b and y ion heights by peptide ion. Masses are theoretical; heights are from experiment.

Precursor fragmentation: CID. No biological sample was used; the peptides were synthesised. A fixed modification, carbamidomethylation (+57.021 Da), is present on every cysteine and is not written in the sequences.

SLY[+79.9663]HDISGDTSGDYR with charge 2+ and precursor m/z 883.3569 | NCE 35
1591.595 | 900 <b14>
1565.590 | 300 <y13>
1428.531 | 8398 <b13>
1322.561 | 2700 <y12>
1313.505 | 300 <b12>
1256.483 | 400 <b11>
1185.502 | 4099 <y11>
1169.451 | 700 <b10>
1070.475 | 4900 <y10>
1068.403 | 5601 <b9>
957.391 | 10000 <y9>
953.376 | 1000 <b8>
896.355 | 700 <b7>
870.359 | 4700 <y8>
839.841 | 5898 <y14(2+)>
813.337 | 1300 <y7>
809.323 | 7002 <b6>
796.301 | 700 <b14(2+)>
783.299 | 4600 <y13(2+)>
714.769 | 200 <b13(2+)>
698.310 | 6899 <y6>
696.239 | 6699 <b5>
661.784 | 2100 <y12(2+)>
657.256 | 300 <b12(2+)>
628.745 | 200 <b11(2+)>
597.263 | 1000 <y5>
593.255 | 100 <y11(2+)>
585.229 | 200 <b10(2+)>
581.212 | 1600 <b4>
535.741 | 100 <y10(2+)>
510.231 | 900 <y4>
479.199 | 100 <y9(2+)>
477.192 | 100 <b8(2+)>
453.209 | 300 <y3>
444.153 | 600 <b3>
338.182 | 8101 <y2>

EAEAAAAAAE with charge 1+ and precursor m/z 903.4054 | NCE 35
774.363 | 100 <y9>
756.352 | 10000 <b9>
703.326 | 100 <y8>
685.315 | 7202 <b8>
614.278 | 2600 <b7>
543.241 | 800 <b6>
503.246 | 200 <y6>
472.204 | 100 <b5>

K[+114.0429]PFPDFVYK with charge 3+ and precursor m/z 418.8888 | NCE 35
915.461 | 200 <y7>
846.414 | 400 <b6>
768.393 | 2800 <y6>
699.346 | 2700 <b5>
671.340 | 1899 <y5>
584.319 | 200 <b4>
556.313 | 5400 <y4>
554.777 | 300 <b8(2+)>
506.761 | 1500 <y8(2+)>
487.266 | 5698 <b3>
473.245 | 6499 <b7(2+)>
458.234 | 6602 <y7(2+)>
423.711 | 300 <b6(2+)>
409.245 | 9102 <y3>
384.700 | 10000 <y6(2+)>
350.177 | 9902 <b5(2+)>
340.198 | 6299 <b2>
336.174 | 200 <y5(2+)>
310.176 | 7300 <y2>
292.663 | 1500 <b4(2+)>
278.660 | 5098 <y4(2+)>
244.137 | 1500 <b3(2+)>
205.126 | 500 <y3(2+)>
170.603 | 200 <b2(2+)>
147.113 | 300 <y1>

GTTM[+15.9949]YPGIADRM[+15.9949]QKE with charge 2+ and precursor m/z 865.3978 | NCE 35
1454.640 | 690 <b13>
1326.582 | 345 <b12>
1323.636 | 1035 <y11>
1179.546 | 345 <b11>
1160.573 | 10000 <y10>
1063.520 | 690 <y9>
1023.445 | 1379 <b10>
1006.499 | 690 <y8>
908.418 | 345 <b9>
893.415 | 2413 <y7>
837.381 | 1379 <b8>
822.377 | 1724 <y6>
791.871 | 1035 <b14(2+)>
786.363 | 1379 <y13(2+)>
735.839 | 1035 <y12(2+)>
727.824 | 690 <b13(2+)>
707.350 | 3794 <y5>
662.322 | 1379 <y11(2+)>
580.790 | 1379 <y10(2+)>
570.223 | 690 <b5>

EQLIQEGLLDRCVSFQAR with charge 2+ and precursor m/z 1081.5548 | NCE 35
1987.991 | 800 <b17>
1916.953 | 200 <b16>
1788.895 | 400 <b15>
1641.827 | 400 <b14>
1554.794 | 800 <b13>
1550.774 | 100 <y13>
1455.726 | 200 <b12>
1421.732 | 600 <y12>
1364.710 | 100 <y11>
1295.695 | 800 <b11>
1251.626 | 100 <y10>
1139.594 | 1100 <b10>
1138.542 | 300 <y9>
1024.567 | 5801 <b9>
1023.515 | 10000 <y8>
1017.033 | 7998 <y17(2+)>
994.499 | 200 <b17(2+)>
958.980 | 200 <b16(2+)>
953.004 | 500 <y16(2+)>
911.483 | 800 <b8>
896.462 | 1000 <y15(2+)>
894.951 | 500 <b15(2+)>
867.414 | 4600 <y7>
839.920 | 300 <y14(2+)>
821.417 | 300 <b14(2+)>
798.399 | 300 <b7>
775.891 | 1100 <y13(2+)>
741.378 | 500 <b6>
711.370 | 6499 <y12(2+)>
707.383 | 1100 <y6>
682.859 | 300 <y11(2+)>
626.317 | 200 <y10(2+)>
612.335 | 200 <b5>
608.315 | 1500 <y5>
569.775 | 200 <y9(2+)>
521.283 | 600 <y4>
484.277 | 300 <b4>
374.215 | 300 <y3>
371.193 | 500 <b3>